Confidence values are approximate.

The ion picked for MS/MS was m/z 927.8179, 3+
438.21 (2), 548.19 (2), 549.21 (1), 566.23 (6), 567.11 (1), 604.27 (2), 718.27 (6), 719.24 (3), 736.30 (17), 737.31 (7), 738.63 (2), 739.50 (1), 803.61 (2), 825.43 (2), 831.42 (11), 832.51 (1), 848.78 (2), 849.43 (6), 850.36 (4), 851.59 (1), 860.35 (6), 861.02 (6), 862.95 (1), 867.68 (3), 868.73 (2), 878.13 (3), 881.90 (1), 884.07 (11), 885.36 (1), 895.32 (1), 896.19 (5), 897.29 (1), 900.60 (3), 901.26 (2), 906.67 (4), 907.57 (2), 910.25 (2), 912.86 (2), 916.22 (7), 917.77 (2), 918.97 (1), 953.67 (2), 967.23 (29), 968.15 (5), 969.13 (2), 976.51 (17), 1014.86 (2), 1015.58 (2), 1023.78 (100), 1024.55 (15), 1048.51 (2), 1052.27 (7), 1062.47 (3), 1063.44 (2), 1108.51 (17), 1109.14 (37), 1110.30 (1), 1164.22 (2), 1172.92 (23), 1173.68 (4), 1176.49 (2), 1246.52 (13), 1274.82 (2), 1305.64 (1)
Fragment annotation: 548.19 = y5-H2O, 566.23 = y5, 567.11 = y5 isotope, 718.27 = y7-H2O, 736.30 = y7, 737.31 = y7 isotope, 803.61 = y13²⁺, 831.42 = y8-H2O, 832.51 = y8-H2O isotope, 849.43 = y8, 850.36 = y8 isotope, 867.68 = y14²⁺, 967.23 = b13²⁺, 1023.78 = b14²⁺, 1052.27 = b15²⁺, 1062.47 = y10, 1063.44 = y10 isotope, 1108.51 = b16²⁺, 1172.92 = b17²⁺, 1176.49 = b8, 1246.52 = b18²⁺
Candidate: (tmt)-NFSDNQLQEGK(tmt)NVIGLQM(ox)GTN
Reliability: 0.99
Mods: a TMT 6/10/11-plex tag on the N-terminus, a TMT 6/10/11-plex tag on K11 and oxidation on M18; Chemical formula: C112[13C]8H195N31[15N]2O40S; Mass error: +5.4 ppm; Source protein: Transgelin-2 (TAGLN2, P37802); Location: 161-181; Species: Homo sapiens; Specificity: one end was not made by the enzyme; Order not shown by the fragments: N1-L7, E9-K11, N12-V13, G19-N21

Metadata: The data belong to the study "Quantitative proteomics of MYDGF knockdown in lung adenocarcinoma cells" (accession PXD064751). Taxon: Homo sapiens. Enzyme: trypsin. The instrument in this experiment was Orbitrap Fusion Lumos; ions were fragmented by CID. MS2 resolution: low (0.5 m/z tolerance).